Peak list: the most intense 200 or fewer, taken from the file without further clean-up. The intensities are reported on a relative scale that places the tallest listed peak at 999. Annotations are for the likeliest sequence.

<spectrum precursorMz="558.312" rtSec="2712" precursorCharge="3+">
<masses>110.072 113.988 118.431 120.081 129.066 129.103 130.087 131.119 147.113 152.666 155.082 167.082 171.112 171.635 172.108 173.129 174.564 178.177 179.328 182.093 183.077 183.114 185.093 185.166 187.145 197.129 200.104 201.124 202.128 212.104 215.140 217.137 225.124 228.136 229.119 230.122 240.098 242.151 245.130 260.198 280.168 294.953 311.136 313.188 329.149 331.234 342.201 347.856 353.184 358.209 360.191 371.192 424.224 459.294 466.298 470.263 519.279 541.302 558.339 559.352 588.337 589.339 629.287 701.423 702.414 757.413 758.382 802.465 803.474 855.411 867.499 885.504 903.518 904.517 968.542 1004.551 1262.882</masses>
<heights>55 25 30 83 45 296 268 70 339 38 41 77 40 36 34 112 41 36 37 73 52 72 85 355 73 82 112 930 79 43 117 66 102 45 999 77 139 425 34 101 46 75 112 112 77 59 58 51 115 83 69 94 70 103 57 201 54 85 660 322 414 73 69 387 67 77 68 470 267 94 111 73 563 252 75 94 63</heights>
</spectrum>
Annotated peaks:
- y1-H2O, 129.103
- y1-NH3, 130.087
- y1, 147.113
- internal QA-CO, 172.108
- internal TL-CO, 187.145
- internal TL-H2O, 197.129
- internal QA, 200.104
- a2, 201.124
- a2 isotope, 202.128
- internal TL, 215.140
- b2, 229.119
- b2 isotope, 230.122
- internal LQ, 242.151
- y2, 260.198
- internal EQA-H2O, 311.136
- internal LQA, 313.188
- internal EQA, 329.149
- y3, 331.234
- b3, 342.201
- internal ELQ-H2O, 353.184
- internal ELQ, 371.192
- y4, 459.294
- b4, 470.263
- b5, 541.302
- y5, 588.337
- y5 isotope, 589.339
- y6, 701.423
- y7, 802.465
- y7 isotope, 803.474
- y8-H2O, 885.504
- y8, 903.518
- y8 isotope, 904.517
- y9, 1004.551
Candidates:
1. VELQAQTTTLEQAIK [99%]
Mods: none
Elemental formula: C72H125N19O26
Calculated monoisotopic mass: 1671.9043 Da
Cleavages seen: 13 of 14
Taxon: Homo sapiens
Residues the ladder does not order: V1-E2

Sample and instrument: Source species: Homo sapiens. Digested with trypsin. Which fragmentation method? HCD.